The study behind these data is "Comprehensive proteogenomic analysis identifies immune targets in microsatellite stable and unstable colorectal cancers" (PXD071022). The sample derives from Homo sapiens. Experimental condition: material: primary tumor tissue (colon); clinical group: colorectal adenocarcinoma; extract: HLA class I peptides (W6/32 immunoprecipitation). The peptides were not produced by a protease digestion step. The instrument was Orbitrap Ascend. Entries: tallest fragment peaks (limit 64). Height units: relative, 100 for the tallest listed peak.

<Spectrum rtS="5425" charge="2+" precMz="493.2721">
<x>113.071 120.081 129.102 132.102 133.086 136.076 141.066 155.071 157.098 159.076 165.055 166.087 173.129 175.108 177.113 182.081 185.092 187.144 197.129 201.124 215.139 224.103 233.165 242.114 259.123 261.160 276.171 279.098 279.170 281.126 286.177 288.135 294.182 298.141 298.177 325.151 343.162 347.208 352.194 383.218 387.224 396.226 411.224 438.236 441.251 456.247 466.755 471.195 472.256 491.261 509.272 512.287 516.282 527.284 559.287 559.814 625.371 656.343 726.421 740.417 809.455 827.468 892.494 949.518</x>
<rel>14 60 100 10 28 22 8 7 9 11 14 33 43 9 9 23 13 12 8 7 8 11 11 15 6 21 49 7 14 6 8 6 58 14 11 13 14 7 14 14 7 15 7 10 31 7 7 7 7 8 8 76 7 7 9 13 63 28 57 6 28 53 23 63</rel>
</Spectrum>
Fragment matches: 166.087: y1, 294.182: y2, 441.251: y3, 512.287: y4, 625.371: y5, 726.421: y6, 827.468: y7, 159.076: b2, 276.171: y2-H2O, 809.455: y7-H2O, 141.066: b2-H2O, 242.114: b3-H2O, 343.162: b4-H2O, 456.247: b5-H2O, 527.284: b6-H2O, 187.144: internal TL-CO, 197.129: internal TL-H2O, 215.139: internal TL, 286.177: internal TLA, 347.208: internal AFK, 387.224: internal TTLA, 120.081: immonium F
Potential peptides:
#1 GTTTLAFKF | 99%
Modified residues: none
Precursor mass error: +1.6 ppm
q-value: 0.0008
Precursor neutral mass: 984.530 Da